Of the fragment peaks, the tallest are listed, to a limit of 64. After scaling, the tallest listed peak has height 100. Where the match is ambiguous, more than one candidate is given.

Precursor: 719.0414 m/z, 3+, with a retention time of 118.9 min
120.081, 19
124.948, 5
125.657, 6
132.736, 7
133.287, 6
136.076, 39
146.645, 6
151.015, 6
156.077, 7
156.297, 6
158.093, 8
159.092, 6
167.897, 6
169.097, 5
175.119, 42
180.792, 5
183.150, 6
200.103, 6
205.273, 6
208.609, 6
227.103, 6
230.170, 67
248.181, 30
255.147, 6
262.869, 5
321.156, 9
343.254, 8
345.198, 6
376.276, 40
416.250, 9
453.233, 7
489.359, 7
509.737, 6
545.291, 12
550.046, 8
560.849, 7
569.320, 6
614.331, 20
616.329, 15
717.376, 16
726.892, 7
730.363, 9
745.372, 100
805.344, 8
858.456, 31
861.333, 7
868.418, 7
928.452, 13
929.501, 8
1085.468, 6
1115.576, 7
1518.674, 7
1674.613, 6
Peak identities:
* 136.076 = imm(Y)
* 158.093 = y1-NH3
* 159.092 = imm(W)
* 175.119 = y1
* 200.103 = int. QA
* 230.170 = tag ion
* 321.156 = y2-NH3
* 416.250 = b1
* 545.291 = b2
* 614.331 = y4
* 616.329 = b3
* 717.376 = a4
* 745.372 = b4
* 858.456 = b5
* 928.452 = y7
* 929.501 = b6
Possible peptides:
- [TMT6plex]-WEAEIAANIQADYLYR: 99%
Modified residues: a TMT 6/10/11-plex tag on the N-terminus
Formula: C96[13C]4H148N23[15N]O29
Matched intensity: 57%
Backbone bonds with an ion: 9 of 15
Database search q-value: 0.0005
Protein match: NADH dehydrogenase [ubiquinone] iron-sulfur protein 8, mitochondrial (Ndufs8, Q8K3J1)
Position in protein: 197-212
Protein's organism: Mus musculus
Stretches of unproven order: A7-I9, Q10-D12, Y13-Y15

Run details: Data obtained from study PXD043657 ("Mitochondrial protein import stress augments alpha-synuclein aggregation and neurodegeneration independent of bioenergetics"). The specimen is from Mus musculus. The sample: material: spinal cord, Triton X-100 insoluble fraction; extract: 0.5% Triton X-100 insoluble fraction. The enzyme used for digestion was trypsin. Which instrument? Orbitrap Fusion Lumos.